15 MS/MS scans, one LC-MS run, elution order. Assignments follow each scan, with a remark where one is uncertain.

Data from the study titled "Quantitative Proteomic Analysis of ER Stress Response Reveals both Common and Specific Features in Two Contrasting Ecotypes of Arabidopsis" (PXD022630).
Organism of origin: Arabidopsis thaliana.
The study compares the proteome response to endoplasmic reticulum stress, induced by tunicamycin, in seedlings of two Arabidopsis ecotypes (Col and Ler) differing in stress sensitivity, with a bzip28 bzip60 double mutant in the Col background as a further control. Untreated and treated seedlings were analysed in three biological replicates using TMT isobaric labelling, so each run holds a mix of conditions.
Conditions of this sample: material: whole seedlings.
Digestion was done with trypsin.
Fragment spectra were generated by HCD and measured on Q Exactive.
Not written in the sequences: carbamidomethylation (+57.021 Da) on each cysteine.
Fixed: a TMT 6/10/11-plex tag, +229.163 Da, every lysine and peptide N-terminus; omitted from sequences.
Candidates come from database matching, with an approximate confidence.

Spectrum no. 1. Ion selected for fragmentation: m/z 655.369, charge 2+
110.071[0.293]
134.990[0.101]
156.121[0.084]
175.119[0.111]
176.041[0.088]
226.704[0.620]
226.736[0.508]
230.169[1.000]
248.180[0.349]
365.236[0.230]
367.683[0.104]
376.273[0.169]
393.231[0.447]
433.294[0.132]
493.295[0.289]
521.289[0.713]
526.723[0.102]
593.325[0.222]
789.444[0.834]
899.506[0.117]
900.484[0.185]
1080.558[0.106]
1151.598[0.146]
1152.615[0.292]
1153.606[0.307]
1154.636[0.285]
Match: YQPVCGK
Est. probability: 0.95
Matched peaks: 230.169 (cleaved tag), 365.236 (a1), 376.273 (y1), 393.231 (b1), 433.294 (y2), 493.295 (a2), 521.289 (b2), 593.325 (y3), 789.444 (y5), 900.484 (y6-NH3)

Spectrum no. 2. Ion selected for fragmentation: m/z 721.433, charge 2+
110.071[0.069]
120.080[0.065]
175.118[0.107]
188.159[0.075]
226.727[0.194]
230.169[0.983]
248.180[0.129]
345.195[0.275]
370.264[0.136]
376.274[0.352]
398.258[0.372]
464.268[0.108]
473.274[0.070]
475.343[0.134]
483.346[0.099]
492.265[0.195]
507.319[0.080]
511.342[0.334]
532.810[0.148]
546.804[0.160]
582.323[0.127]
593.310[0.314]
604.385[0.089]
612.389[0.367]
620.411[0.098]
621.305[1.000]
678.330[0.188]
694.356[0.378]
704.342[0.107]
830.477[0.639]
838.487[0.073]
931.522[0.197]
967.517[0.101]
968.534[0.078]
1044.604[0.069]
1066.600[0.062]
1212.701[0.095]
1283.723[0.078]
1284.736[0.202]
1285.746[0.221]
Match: PALTPEEVK
Est. probability: 0.90
Matched peaks: 230.169 (cleaved tag), 370.264 (a2), 376.274 (y1), 398.258 (b2), 475.343 (y2), 483.346 (a3), 511.342 (b3), 604.385 (y3), 612.389 (b4), 830.477 (y5), 838.487 (b6), 931.522 (y6), 967.517 (b7), 968.534 (b7 isotope), 1044.604 (y7), 1066.600 (b8)

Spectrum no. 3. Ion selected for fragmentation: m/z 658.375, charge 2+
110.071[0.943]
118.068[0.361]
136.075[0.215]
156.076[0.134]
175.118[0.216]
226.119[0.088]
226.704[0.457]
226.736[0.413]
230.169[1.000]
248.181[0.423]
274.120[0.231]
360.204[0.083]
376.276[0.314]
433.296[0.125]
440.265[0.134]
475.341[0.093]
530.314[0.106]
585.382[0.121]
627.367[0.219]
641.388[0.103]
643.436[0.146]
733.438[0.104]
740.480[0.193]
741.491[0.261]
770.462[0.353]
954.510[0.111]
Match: not identified

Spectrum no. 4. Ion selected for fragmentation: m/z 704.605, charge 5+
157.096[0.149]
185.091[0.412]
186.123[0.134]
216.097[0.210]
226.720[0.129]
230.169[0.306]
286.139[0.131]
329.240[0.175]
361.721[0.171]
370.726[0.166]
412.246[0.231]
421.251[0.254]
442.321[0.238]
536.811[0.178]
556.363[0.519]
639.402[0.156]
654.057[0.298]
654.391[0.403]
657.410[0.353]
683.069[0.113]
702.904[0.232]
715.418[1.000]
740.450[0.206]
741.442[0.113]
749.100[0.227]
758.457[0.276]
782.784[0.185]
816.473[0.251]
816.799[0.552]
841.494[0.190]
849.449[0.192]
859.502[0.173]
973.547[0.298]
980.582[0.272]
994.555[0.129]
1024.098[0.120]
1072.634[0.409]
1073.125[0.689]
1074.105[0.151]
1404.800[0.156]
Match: no confident match

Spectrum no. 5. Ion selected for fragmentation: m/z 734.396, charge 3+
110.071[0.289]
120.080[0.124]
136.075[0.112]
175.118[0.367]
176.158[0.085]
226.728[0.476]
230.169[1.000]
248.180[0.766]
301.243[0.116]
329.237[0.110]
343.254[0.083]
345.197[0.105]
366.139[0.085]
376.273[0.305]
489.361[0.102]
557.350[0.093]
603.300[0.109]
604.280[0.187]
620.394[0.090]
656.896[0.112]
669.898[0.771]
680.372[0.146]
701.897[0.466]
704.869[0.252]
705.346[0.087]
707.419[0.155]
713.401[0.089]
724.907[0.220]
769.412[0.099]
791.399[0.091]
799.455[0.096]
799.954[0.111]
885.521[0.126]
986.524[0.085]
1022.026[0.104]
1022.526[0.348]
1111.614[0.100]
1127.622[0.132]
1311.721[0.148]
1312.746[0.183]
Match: DSGDEKDFTQMIK
Est. probability: 0.90
Matched peaks: 120.080 (imm(F)), 230.169 (cleaved tag), 345.197 (b1), 376.273 (y1), 489.361 (y2), 603.300 (b7^2+), 604.280 (b4), 620.394 (y3), 791.399 (b10^2+), 799.455 (y9^2+), 799.954 (y9^2+ isotope), 1111.614 (y7)

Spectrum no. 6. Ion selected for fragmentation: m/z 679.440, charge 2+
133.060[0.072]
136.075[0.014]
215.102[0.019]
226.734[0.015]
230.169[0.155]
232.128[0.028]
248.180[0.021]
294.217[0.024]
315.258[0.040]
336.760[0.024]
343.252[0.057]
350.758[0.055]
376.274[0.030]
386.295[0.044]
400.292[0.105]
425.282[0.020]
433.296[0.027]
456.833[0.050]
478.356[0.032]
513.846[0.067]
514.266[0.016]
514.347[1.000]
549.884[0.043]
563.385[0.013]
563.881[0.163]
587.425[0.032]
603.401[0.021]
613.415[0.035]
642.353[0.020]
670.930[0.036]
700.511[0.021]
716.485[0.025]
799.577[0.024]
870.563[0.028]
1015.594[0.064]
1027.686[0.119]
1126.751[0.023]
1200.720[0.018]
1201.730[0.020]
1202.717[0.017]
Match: KLVLDVVN
Est. probability: 0.95
Matched peaks: 133.060 (y1), 215.102 (y2-NH3), 230.169 (cleaved tag), 232.128 (y2), 456.833 (b4^2+), 514.347 (b5^2+), 563.881 (b6^2+), 587.425 (b1), 613.415 (b7^2+), 670.930 (p-NH3^2+), 700.511 (b2), 799.577 (b3), 1027.686 (b5), 1126.751 (b6)

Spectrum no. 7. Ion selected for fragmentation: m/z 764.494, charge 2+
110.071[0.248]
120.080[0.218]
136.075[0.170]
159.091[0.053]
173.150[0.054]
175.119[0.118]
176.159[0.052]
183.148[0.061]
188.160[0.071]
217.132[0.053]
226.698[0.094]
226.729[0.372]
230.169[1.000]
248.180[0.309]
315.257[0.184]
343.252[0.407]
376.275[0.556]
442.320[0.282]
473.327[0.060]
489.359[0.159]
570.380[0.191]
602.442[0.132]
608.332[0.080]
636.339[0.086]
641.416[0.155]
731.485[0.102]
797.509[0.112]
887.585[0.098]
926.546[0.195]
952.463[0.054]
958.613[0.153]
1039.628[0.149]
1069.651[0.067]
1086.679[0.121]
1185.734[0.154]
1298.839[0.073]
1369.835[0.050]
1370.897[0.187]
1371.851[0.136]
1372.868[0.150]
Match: LVELLNQIK
Est. probability: 0.90
Matched peaks: 230.169 (cleaved tag), 315.257 (a1), 343.252 (b1), 376.275 (y1), 442.320 (b2), 489.359 (y2), 1039.628 (b7), 1069.651 (y7-NH3), 1086.679 (y7), 1185.734 (y8)

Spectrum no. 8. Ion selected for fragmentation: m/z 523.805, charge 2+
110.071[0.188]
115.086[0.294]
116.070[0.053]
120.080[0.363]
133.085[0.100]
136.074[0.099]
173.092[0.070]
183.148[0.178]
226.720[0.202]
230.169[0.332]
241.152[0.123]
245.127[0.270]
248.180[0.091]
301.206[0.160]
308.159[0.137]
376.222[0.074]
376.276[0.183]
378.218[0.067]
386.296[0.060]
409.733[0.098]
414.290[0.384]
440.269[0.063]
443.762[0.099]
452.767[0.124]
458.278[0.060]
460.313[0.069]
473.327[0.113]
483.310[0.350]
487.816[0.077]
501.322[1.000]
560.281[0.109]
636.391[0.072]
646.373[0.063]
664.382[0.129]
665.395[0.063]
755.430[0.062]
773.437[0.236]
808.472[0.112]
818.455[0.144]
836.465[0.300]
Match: unidentified

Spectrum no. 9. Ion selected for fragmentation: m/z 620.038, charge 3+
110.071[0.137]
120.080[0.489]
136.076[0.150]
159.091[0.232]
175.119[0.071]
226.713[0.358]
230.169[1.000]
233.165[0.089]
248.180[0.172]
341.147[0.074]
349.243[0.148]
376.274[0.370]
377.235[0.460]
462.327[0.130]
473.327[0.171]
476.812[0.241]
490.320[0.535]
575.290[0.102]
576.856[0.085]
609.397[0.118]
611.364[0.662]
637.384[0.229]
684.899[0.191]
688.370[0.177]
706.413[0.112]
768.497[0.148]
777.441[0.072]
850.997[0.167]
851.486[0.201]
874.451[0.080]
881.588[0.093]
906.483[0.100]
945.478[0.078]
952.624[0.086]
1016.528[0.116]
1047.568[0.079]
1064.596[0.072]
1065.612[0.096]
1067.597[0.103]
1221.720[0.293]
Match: not identified

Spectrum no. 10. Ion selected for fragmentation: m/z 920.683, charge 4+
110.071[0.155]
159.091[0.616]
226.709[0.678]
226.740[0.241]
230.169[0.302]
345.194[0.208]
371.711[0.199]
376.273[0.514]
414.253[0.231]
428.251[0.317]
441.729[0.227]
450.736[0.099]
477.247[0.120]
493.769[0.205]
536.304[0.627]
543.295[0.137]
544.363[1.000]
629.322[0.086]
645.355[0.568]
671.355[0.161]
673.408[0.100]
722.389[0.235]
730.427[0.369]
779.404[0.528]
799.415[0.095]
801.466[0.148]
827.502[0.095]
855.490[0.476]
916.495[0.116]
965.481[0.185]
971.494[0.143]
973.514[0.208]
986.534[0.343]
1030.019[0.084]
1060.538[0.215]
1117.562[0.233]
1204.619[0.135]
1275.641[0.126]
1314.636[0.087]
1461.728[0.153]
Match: unidentified

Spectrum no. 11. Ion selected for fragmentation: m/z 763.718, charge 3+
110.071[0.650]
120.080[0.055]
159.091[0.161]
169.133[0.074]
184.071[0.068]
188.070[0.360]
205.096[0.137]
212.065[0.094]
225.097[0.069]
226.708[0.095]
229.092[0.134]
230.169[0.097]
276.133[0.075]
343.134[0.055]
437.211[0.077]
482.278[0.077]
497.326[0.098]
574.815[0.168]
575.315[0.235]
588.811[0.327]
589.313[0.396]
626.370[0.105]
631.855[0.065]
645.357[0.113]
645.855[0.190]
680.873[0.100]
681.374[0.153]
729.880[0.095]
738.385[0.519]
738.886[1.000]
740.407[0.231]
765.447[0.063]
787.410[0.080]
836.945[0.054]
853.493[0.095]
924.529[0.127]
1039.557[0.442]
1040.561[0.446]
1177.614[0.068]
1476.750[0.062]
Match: unidentified

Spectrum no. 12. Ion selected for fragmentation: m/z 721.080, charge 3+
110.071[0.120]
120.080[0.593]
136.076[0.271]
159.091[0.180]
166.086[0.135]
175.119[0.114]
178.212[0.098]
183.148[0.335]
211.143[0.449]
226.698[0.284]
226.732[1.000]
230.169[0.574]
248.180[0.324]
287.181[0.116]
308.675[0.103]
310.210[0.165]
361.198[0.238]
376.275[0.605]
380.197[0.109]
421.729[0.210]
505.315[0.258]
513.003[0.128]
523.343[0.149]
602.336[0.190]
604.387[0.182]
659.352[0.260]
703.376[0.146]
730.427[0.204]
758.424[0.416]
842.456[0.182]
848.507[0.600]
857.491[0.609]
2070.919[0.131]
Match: TVGDGVVPLVM[+15.9949]PFVEK
Est. probability: 0.98
Matched peaks: 120.080 (imm(F)), 230.169 (cleaved tag), 310.210 (int(VPL)), 376.275 (y1), 505.315 (y2), 602.336 (b4), 604.387 (y3), 659.352 (b5), 730.427 (a6), 758.424 (b6), 848.507 (y5), 857.491 (b7)

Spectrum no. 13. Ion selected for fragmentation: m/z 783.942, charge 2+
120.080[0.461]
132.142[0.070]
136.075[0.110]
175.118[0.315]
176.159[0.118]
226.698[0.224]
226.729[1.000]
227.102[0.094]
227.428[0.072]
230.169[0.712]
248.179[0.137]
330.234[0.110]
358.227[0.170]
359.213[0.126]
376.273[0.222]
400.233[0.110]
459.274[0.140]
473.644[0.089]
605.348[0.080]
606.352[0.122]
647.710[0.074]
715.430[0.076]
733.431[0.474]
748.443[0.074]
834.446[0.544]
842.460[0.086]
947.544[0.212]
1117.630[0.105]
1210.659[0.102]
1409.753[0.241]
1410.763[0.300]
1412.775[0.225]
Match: QTFLDILGFQR
Est. probability: 0.95
Matched peaks: 120.080 (imm(F)), 175.118 (y1), 230.169 (cleaved tag), 330.234 (a1), 358.227 (b1), 459.274 (b2), 605.348 (y10^2+), 606.352 (b3), 733.431 (y6), 834.446 (b5), 947.544 (b6), 1117.630 (b8)

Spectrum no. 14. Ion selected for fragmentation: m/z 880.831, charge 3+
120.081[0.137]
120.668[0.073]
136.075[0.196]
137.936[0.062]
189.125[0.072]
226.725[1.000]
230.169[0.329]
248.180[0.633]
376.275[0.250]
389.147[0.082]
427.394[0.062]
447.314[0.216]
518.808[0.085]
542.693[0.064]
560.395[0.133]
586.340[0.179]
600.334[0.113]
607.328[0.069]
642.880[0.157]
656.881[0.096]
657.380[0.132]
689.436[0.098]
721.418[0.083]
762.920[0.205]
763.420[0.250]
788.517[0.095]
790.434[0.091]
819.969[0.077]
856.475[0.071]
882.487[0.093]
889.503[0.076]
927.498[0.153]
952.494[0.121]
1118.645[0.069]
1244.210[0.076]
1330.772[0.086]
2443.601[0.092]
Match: no confident match

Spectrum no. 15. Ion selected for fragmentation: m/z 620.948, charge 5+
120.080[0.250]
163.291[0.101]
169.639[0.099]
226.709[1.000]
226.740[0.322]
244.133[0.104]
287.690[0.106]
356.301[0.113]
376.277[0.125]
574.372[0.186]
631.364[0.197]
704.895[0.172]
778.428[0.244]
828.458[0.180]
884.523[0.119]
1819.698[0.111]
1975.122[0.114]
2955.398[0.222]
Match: FPSDKDLFFVLVSPEFEAPTK
Est. probability: 0.90
Matched peaks: 120.080 (imm(F)), 287.690 (y3^2+), 376.277 (y1), 574.372 (y3), 631.364 (b7^2+), 704.895 (b8^2+), 778.428 (b9^2+), 884.523 (b11^2+)